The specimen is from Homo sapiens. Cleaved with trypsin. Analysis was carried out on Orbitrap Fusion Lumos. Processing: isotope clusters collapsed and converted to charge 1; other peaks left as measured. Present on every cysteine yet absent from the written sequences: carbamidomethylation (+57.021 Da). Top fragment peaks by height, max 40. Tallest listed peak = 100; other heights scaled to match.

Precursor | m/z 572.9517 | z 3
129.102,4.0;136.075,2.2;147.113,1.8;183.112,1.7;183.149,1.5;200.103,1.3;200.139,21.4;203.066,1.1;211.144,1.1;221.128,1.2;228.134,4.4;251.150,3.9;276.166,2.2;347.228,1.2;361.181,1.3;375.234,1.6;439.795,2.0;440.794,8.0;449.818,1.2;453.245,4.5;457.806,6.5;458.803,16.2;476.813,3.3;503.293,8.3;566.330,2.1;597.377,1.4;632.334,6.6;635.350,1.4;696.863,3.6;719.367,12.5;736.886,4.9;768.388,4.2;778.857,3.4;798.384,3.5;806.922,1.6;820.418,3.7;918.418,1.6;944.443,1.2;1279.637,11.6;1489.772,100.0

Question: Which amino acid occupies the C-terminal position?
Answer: R, that is, arginine.

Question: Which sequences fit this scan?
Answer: HITTISDETSEQVTR 0.99

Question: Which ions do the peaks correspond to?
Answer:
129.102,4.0 ?;136.075,2.2 ?;147.113,1.8 ?;183.112,1.7 ?;183.149,1.5 ?;200.103,1.3 ?;200.139,21.4 ?;203.066,1.1 ?;211.144,1.1 ?;221.128,1.2 ?;228.134,4.4 ?;251.150,3.9 b2;276.166,2.2 y2;347.228,1.2 ?;361.181,1.3 ?;375.234,1.6 y3;439.795,2.0 ?;440.794,8.0 ?;449.818,1.2 ?;453.245,4.5 b4;457.806,6.5 ?;458.803,16.2 ?;476.813,3.3 ?;503.293,8.3 y4;566.330,2.1 b5;597.377,1.4 ?;632.334,6.6 y5;635.350,1.4 b6-H2O;696.863,3.6 ?;719.367,12.5 y6;736.886,4.9 ?;768.388,4.2 b7;778.857,3.4 ?;798.384,3.5 ?;806.922,1.6 ?;820.418,3.7 y7;918.418,1.6 ?;944.443,1.2 ?;1279.637,11.6 ?;1489.772,100.0 ?

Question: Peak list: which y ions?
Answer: y2, y3, y4, y5, y6 and y7.

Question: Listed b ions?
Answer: b2, b4, b5 and b7.